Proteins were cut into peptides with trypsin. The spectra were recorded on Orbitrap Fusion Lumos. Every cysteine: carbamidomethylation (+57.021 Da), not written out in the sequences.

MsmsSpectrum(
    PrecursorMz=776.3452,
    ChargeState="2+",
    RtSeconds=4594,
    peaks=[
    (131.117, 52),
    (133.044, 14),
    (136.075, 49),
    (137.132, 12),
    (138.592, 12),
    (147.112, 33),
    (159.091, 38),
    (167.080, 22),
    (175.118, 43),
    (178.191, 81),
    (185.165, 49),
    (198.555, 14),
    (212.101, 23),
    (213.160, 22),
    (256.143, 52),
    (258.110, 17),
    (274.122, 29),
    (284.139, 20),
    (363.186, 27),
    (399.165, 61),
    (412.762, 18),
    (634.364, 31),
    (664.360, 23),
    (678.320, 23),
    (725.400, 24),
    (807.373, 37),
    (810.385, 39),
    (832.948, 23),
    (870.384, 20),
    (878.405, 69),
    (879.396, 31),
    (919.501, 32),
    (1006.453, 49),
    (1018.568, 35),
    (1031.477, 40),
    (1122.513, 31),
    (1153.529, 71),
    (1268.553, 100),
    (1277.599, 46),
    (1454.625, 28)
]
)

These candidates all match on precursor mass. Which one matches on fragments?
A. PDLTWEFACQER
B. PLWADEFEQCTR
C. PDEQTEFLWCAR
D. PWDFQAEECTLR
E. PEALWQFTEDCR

Candidate D: PWDFQAEECTLR. Compare the matched b and y ions: 2 for A, 2 for B, 2 for C, 10 for D and 2 for E.

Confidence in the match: very high
Fragment annotation: {"133.04": "imm(C(cam))", "159.09": "imm(W)", "175.12": "y1", "256.14": "a2", "284.14": "b2", "399.17": "b3", "678.32": "y5", "807.37": "y6", "878.41": "y7", "1006.45": "y8", "1153.53": "y9", "1268.55": "y10", "1454.63": "y11"}